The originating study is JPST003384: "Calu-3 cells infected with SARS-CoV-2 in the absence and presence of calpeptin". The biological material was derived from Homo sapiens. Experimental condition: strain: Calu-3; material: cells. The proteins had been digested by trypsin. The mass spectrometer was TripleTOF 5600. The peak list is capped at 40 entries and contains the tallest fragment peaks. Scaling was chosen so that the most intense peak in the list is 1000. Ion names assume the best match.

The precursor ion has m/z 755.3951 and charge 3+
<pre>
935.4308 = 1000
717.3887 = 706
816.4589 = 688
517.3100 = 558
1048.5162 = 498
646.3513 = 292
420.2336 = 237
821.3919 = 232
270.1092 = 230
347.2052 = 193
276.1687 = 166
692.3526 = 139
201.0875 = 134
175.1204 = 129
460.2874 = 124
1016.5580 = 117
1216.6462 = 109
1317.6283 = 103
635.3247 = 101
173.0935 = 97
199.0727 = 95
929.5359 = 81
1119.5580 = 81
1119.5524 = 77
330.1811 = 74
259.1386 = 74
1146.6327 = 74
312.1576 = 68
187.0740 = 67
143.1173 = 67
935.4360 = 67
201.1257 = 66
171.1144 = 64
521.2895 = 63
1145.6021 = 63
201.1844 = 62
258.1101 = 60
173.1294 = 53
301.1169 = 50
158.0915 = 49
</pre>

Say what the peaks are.
y1 = 175.1204, y2 = 276.1687, y3 = 347.2052, y4 = 460.2874, y5 = 517.3100, y6 = 646.3513, y7 = 717.3887, y8 = 816.4589, y9 = 929.5359, y10 = 1016.5580, y11 = 1145.6021, y12 = 1216.6462, b1 = 420.2336, b2 = 521.2895, b3 = 635.3247, b4 = 692.3526, b5 = 821.3919, b6 = 935.4360, b7 = 1048.5162, b8 = 1119.5580, y1-NH3 = 158.0915, y2-NH3 = 259.1386, y3-NH3 = 330.1811, b10-H2O = 1317.6283, internal VA-CO = 143.1173, internal VA = 171.1144, internal AT = 173.0935, internal AE = 201.0875, internal AEG = 258.1101

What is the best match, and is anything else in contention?
[iTRAQ8plex]-DTNGENIAESLVAEGLATR, near certain, 99%

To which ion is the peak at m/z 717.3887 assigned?
The peak at m/z 717.3887 is y7: the last 7 residues (AEGLATR), charge 1+.

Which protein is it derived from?
Staphylococcal nuclease domain-containing protein 1 (SND1, Q7KZF4), residues 117 to 135.